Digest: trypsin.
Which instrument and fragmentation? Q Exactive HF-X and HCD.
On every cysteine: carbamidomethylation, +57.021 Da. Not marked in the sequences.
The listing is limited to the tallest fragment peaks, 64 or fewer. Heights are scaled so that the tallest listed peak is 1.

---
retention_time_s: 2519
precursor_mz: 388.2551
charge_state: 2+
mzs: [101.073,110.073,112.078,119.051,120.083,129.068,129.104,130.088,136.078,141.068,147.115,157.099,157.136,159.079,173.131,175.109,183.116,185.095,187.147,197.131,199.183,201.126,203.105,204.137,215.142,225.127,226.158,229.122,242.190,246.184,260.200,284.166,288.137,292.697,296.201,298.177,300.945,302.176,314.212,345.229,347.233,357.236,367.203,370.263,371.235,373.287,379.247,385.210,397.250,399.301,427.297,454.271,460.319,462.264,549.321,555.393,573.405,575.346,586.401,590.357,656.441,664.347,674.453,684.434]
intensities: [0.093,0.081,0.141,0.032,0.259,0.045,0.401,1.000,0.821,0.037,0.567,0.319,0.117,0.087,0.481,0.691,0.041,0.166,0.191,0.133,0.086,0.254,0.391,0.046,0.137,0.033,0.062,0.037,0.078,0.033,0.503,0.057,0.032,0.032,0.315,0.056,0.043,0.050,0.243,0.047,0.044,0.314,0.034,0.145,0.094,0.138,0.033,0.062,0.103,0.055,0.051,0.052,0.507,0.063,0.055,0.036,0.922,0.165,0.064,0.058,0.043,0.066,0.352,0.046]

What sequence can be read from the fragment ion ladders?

For precursor m/z 388.2551 and charge 2+: neutral mass 774.496 Da.

y ions: C-terminus first, starting mass water plus a proton (19.018):
y1 147.115: +128.097 = K
y2 260.200: +113.085 = L/I
y3 373.287: +113.087 = L/I
y4 460.319: +87.032 = S
y5 573.405: +113.086 = L/I
y6 674.453: +101.048 = T
Difference between MH+ and the last y ion: 101.05 = T

Sequence matched: TTLSILK (theoretical mass 774.485 Da). Caveat: nothing in these steps tells L from I.

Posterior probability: 0.99
Ions assigned:
m/z 130.088: y1-NH3
m/z 573.405: y5
m/z 175.109: a2
m/z 147.115: y1
m/z 460.319: y4
m/z 260.200: y2
m/z 173.131: int(LS-CO)
m/z 129.104: y1-H2O
m/z 203.105: b2
m/z 674.453: y6
m/z 296.201: int(LSI-H2O)
m/z 201.126: int(LS)
m/z 314.212: int(LSI)
m/z 187.147: int(TL-CO)
m/z 185.095: b2-H2O
m/z 373.287: y3
m/z 215.142: int(TL)
m/z 197.131: int(TL-H2O)
m/z 242.190: y2-H2O
m/z 385.210: b4-H2O
m/z 284.166: int(TLS-H2O)
m/z 298.177: b3-H2O
m/z 427.297: int(LSIL)
m/z 302.176: int(TLS)
m/z 656.441: y6-H2O
m/z 183.116: int(LS-H2O)
m/z 555.393: y5-H2O
m/z 379.247: precursor-H2O++